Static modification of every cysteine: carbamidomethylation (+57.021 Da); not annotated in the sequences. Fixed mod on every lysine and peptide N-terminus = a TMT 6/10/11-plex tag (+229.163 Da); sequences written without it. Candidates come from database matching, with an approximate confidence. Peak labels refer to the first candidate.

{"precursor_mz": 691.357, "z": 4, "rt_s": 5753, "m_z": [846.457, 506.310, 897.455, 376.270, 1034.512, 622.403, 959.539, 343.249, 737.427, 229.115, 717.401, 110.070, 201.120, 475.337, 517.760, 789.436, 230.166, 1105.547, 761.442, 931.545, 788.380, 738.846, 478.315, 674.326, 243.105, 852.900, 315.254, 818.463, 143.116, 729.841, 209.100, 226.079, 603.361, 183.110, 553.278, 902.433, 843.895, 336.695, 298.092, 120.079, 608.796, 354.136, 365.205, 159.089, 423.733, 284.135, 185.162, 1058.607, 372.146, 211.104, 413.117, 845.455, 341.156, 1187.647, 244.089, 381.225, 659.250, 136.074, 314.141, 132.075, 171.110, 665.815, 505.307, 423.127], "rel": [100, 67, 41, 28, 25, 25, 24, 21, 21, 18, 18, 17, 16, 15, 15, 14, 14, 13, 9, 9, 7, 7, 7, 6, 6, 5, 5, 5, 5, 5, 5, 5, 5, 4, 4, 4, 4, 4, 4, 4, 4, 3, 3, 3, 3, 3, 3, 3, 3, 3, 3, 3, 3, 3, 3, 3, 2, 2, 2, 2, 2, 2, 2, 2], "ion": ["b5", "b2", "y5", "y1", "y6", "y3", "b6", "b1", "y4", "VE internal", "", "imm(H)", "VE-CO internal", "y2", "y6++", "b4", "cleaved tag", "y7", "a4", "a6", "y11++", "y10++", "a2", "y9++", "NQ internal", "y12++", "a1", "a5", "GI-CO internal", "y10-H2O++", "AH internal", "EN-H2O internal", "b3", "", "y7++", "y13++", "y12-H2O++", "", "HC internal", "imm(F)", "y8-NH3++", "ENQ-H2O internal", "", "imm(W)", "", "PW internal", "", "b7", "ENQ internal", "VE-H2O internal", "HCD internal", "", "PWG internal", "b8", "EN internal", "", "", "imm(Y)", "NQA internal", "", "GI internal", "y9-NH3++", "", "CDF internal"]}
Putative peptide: LYPWGIVEVENQAHCDFVK
Confidence in the match: almost certain, 99%
PTMs: only the fixed ones
Formula: C122[13C]8H194N28[15N]2O34S
Theoretical neutral mass: 2761.4304 Da
Share of listed intensity explained: 93%
Bonds covered: 17 of 18
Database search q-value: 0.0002
Observed mass: 2761.399 Da

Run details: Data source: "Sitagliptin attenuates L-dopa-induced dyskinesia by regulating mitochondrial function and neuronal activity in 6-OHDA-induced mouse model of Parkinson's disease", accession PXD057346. Organism(s): Mus musculus. Recorded for this sample: run type: fraction series; material: striatum; mixed conditions: vehicle + L-dopa and sitagliptin + L-dopa; fraction: fraction 09. The protease here was trypsin. Which instrument and fragmentation? Orbitrap Exploris 240 and HCD.